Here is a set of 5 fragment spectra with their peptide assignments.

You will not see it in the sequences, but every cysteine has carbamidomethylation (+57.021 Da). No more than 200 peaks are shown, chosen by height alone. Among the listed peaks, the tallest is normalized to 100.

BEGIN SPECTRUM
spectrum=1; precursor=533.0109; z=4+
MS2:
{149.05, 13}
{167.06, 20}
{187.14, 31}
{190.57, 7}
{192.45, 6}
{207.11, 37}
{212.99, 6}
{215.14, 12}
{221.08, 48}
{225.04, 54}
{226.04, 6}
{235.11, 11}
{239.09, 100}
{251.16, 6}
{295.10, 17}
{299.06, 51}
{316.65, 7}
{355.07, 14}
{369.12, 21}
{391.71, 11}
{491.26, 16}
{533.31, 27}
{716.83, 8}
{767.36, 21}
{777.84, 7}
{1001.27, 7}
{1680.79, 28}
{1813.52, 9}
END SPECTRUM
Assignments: y4+ 491.26, y6++ +YK 391.71, y12++ 767.36, y13+ +F 1680.79, b2+ +YA 235.11, a2+ 207.11
Shortlist:
1) YATLFTYEKDDYKSWAK, 90%
Mods: none
Mass error: -0.4 ppm
Neutral mass: 2128.014 Da

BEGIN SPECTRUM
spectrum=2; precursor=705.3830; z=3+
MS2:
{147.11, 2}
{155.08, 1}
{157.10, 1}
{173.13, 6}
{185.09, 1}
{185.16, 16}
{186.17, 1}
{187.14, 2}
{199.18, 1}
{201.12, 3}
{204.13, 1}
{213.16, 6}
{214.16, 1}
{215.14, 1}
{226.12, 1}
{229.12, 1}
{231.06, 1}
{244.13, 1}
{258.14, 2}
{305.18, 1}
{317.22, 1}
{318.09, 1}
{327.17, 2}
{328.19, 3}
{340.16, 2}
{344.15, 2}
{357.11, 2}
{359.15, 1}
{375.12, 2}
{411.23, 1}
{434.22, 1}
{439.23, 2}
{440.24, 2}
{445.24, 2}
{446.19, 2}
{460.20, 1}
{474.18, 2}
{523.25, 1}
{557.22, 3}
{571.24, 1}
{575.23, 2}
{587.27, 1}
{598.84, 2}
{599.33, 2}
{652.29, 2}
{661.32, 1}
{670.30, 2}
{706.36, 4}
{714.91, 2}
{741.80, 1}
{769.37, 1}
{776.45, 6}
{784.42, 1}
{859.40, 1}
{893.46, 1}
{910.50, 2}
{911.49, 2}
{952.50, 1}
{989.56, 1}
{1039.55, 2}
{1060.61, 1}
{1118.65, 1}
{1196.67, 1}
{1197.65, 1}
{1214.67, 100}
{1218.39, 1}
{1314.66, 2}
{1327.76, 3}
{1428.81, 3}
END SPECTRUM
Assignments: y1+ +K 147.11, y2+ +G 204.13, y3+ +T 305.18, y4+ +E 434.22, y7+ +TLK 776.45, y9+ +NV 989.56, y10+ +A 1060.61, y12+ +PG 1214.67, y13+ +I 1327.76, y14+ +T 1428.81, y14++ 714.91, b2+ +VL 213.16, b3+ +D 328.19, b6+ +DSG 587.27, y12-H2O+ 1196.67, y12-NH3+ 1197.65, y12-H2O++ 598.84, y12-NH3++ 599.33, b8-H2O+ 769.37, a2+ 185.16, PG internal 155.08, GV internal 157.10, VT-CO internal 173.13, TI-CO internal 187.14, VT internal 201.12, TI internal 215.14, PGA internal 226.12, LD internal 229.12, DD internal 231.06, SGV internal 244.13, KE internal 258.14, DDS internal 318.09, PGAN internal 340.16, LDD internal 344.15, DSGV internal 359.15, DDSG internal 375.12, PGANV internal 439.23, a2+ M+1 186.17, b2+ M+1 214.16
Shortlist:
1) VLDDSGVTIPGANVTLKETGK, 99%
Mods: none
Mass error: +0.2 ppm
Neutral mass: 2113.127 Da

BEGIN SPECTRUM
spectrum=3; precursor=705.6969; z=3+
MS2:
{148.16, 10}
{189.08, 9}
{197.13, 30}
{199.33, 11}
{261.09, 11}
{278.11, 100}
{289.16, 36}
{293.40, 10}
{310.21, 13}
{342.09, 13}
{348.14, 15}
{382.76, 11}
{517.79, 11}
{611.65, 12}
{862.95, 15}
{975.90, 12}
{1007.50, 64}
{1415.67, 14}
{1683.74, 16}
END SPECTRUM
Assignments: y2+ +NR 289.16, y9+ 1007.50, y12+ +FNF 1415.67, y15++ +PVI 862.95, b2+ +YN 278.11, b2-NH3+ 261.09, PV internal 197.13, IPV internal 310.21
Shortlist:
1) YNIPVIFNFPAGHIQDNR, 90%
Mods: none
Mass error: -0.4 ppm
Neutral mass: 2114.069 Da

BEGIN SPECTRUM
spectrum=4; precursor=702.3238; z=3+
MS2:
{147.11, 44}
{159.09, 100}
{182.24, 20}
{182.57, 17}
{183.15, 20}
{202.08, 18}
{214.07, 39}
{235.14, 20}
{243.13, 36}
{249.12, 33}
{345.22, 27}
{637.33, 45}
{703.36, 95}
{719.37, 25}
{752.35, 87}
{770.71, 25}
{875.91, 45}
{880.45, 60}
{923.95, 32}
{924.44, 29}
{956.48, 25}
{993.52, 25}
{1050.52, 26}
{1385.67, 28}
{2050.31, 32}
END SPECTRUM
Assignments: y3+ +GLR 345.22, y5+ +YE 637.33, y6+ +D 752.35, y7+ +K 880.45, y8+ +I 993.52, y11+ +NDY 1385.67, y15++ 923.95
Shortlist:
1) GSNPSNYNDYIKDYEGLR, 90%
Mods: none
Mass error: -0.1 ppm
Neutral mass: 2103.950 Da

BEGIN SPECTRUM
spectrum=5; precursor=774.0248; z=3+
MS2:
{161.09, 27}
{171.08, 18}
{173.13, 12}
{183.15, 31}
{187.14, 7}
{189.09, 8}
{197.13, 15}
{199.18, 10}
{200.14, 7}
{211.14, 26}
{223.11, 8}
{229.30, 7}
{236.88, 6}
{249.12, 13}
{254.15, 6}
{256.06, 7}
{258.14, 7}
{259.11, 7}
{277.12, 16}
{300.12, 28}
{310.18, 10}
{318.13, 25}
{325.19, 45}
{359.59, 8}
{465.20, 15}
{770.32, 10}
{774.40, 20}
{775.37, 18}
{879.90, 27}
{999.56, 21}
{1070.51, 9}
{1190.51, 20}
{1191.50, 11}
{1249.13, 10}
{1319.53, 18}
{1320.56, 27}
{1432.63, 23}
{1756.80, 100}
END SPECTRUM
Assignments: y2+ +YK 310.18, y5+ +CHY 770.32, y9+ 1190.51, y10+ +E 1319.53, y11+ +L 1432.63, y14+ +PLN 1756.80, b2+ +TS 189.09, b3+ +E 318.13, b4+ +F 465.20, b2-H2O+ 171.08, b3-H2O+ 300.12, a2+ 161.09, PL-CO internal 183.15, VP internal 197.13, PL internal 211.14, EF-CO internal 249.12, EF-H2O internal 259.11, EF internal 277.12, PLN internal 325.19
Shortlist:
1) TSEFVPLNLESDAFCHYYK, 99%
Mods: only the fixed ones
Mass error: +0.3 ppm
Neutral mass: 2319.053 Da

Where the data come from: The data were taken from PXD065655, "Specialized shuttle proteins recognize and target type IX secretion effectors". Species sampled: Flavobacterium johnsoniae. The peptides result from digestion with trypsin. Acquisition was done on Q Exactive Plus. Note that fragments of known charge are reported as if singly charged.